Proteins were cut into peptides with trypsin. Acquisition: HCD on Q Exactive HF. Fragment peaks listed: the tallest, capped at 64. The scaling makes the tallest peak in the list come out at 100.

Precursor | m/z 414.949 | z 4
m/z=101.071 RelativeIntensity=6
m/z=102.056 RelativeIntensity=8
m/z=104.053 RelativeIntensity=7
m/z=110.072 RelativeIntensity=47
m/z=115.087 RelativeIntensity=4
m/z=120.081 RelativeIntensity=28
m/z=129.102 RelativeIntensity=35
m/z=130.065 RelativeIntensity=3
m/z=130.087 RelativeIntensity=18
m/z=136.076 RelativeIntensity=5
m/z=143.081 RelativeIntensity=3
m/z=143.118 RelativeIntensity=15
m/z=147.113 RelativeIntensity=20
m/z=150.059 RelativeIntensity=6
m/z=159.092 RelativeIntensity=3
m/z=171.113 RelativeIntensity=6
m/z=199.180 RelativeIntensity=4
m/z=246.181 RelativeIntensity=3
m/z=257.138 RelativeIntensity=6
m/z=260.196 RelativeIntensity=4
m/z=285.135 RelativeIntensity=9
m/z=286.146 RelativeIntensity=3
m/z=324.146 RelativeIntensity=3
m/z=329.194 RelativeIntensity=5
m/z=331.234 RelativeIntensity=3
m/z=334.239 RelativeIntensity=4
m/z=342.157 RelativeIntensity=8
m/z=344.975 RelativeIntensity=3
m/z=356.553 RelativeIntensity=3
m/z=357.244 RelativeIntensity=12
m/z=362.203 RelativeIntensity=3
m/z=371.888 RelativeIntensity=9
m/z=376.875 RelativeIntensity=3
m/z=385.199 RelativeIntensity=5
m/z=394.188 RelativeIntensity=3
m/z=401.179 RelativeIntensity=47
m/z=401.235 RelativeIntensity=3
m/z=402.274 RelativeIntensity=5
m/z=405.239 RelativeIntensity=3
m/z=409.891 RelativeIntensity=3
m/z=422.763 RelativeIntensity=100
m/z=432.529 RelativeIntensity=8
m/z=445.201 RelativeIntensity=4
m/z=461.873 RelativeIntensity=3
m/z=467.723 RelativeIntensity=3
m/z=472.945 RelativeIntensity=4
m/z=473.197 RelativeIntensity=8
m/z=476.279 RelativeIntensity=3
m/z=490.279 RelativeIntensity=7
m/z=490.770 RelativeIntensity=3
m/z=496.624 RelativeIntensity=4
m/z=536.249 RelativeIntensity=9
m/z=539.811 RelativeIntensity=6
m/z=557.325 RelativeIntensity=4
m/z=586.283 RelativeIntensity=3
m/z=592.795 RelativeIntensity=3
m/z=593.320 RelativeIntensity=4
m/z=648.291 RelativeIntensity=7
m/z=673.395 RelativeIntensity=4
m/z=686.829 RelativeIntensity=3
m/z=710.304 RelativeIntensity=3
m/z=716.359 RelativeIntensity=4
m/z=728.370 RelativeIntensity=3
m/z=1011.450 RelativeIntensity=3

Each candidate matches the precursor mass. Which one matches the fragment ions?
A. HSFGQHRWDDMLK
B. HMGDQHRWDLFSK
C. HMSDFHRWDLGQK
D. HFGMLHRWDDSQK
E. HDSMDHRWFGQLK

(D)
Matched b and y ion counts: 2 for A, 1 for B, 1 for C, 13 for D and 2 for E.

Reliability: confident, 99%
Peak identities:
101.07,Q immonium
104.05,M immonium
110.07,H immonium
120.08,F immonium
129.10,y1-H2O+
130.09,y1-NH3+
147.11,y1+
159.09,W immonium
257.14,a2+
285.14,b2+
324.15,b3-H2O+
342.16,b3+
362.20,y3+
394.19,b9+++
432.53,b10+++
445.20,a4+
467.72,y7++
473.20,b4+
536.25,y8++
586.28,b5+
592.80,y9++
648.29,b10++
686.83,y11++